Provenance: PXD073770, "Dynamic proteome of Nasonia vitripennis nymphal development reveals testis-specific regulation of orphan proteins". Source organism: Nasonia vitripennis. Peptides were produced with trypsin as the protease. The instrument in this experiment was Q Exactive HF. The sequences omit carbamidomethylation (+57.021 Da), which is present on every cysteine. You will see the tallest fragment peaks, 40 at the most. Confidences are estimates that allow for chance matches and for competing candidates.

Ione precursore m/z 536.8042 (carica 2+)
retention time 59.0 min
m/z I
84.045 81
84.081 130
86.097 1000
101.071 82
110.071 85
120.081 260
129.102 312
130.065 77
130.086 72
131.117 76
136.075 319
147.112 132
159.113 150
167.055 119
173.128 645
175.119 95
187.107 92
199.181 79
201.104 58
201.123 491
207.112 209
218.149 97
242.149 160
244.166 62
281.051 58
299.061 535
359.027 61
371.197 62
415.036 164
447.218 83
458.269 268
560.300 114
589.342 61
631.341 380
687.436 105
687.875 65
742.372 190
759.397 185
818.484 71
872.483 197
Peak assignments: 147.112 y1; 218.149 y2; 447.218 y4; 560.300 y5; 631.341 y6; 759.397 y7; 872.483 y8; 201.123 b2; 129.102 y1-18; 130.086 y1-17; 742.372 y7-17; 371.197 y7-18^2; 173.128 a2; 242.149 internal-LQ; 84.045 immonium Q-17; 84.081 immonium K-17; 86.097 immonium L/I; 101.071 immonium Q
Putative IDs:
1. SLLQALNDAK, 99%
Elemental formula: C46H81N13O16
Precursor error: +1.3 ppm
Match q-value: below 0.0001
Measured neutral mass: 1071.594 Da
Stretches of unproven order: S1-L2, N7-D8